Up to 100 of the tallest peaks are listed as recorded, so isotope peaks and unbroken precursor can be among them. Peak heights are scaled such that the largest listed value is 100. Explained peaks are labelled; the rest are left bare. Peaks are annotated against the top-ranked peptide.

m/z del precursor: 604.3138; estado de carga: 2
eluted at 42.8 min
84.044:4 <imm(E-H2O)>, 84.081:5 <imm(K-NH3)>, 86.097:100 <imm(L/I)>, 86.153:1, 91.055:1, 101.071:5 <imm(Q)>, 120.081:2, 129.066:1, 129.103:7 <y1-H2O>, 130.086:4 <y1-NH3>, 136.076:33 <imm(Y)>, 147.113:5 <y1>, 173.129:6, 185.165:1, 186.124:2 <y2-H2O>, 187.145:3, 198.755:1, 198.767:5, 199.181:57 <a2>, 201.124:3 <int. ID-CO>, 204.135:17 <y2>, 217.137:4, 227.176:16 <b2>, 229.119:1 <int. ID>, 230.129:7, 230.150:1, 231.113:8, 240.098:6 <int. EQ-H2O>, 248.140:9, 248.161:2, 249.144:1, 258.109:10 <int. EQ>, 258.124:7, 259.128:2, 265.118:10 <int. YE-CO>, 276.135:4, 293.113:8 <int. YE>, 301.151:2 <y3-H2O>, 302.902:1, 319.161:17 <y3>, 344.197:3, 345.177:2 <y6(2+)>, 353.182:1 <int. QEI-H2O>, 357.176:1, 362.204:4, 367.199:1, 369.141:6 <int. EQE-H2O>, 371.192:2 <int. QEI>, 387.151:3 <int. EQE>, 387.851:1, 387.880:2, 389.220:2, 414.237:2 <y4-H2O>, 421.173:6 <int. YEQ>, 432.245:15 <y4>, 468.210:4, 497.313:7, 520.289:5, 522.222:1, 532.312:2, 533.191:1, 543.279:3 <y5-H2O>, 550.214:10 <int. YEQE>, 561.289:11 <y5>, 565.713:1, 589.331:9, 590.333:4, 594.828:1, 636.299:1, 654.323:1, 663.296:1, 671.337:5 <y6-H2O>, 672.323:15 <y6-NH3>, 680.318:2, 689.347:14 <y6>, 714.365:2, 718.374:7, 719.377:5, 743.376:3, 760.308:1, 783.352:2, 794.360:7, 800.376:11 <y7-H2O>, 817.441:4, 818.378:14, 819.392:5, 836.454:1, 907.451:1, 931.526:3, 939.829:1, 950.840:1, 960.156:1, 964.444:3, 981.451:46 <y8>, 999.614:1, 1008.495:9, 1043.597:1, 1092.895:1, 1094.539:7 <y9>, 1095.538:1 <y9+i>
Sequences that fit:
- LLYEQEIDGK (confidence 99%)
PTMs: none; Molecular formula: C54H86N12O19; Calculated mass: 1206.6132 Da; Share of listed intensity explained: 70%; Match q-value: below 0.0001; Neutral mass: 1206.613 Da; Order not fixed by the main ion series: Y3-E4

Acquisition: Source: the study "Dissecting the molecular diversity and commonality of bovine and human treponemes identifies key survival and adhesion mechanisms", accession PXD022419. The sample: organism: Treponema phagedenis; material: cell pellet. enzyme=trypsin. MS used: Q Exactive.